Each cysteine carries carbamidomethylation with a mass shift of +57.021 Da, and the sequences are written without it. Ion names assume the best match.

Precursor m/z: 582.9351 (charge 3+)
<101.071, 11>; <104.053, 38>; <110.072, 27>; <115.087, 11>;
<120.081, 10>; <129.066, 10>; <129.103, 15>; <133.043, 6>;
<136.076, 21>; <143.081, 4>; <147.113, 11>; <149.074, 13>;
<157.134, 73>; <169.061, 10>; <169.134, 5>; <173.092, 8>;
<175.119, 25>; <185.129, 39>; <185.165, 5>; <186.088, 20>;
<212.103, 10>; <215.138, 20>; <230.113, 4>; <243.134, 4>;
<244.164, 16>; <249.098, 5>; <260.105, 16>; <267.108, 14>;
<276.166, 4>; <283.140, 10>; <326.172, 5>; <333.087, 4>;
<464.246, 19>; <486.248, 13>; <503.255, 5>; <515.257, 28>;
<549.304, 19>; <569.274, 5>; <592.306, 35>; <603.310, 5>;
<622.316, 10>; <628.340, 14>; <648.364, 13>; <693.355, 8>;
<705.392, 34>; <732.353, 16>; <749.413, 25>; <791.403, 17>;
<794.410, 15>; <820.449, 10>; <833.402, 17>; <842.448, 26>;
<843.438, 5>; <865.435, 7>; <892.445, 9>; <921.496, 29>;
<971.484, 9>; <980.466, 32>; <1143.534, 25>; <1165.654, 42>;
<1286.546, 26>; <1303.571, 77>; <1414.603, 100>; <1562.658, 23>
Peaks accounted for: 101.071 = immonium Q, 104.053 = immonium M, 110.072 = immonium H, 133.043 = immonium C(cam), 157.134 = a2, 175.119 = y1, 185.129 = b2, 249.098 = int(EH-H2O), 260.105 = int(MQ), 267.108 = int(EH), 276.166 = y2, 333.087 = int(CGD), 464.246 = y4, 486.248 = y8²⁺, 592.306 = y5, 705.392 = y6, 842.448 = y7, 971.484 = y8, 1143.534 = y10, 1286.546 = y11-NH3, 1303.571 = y11, 1414.603 = y12-NH3, 1562.658 = y13
Plausible peptides:
1) ALMQCGDEHLQSTTR, probability 0.99
Modifications: only the fixed ones
Calculated monoisotopic mass: 1745.7825 Da
Error: +0.6 ppm
Matched intensity: 54%
Cleavages seen: 10 of 14
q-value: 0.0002
Species: Trypanosoma brucei
Measured neutral mass: 1745.783 Da
Order taken from the database: A1-L2, M3-Q4, G6-D7, S12-T13

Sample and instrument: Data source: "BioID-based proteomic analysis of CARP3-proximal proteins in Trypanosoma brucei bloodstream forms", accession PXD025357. Sample source (organism): Trypanosoma brucei. Sample conditions: material: cells; time: bloodstream form. Peptides were produced with trypsin as the protease. Acquisition was done on Q Exactive. The software merged each recognised isotope cluster into one peak at charge 1.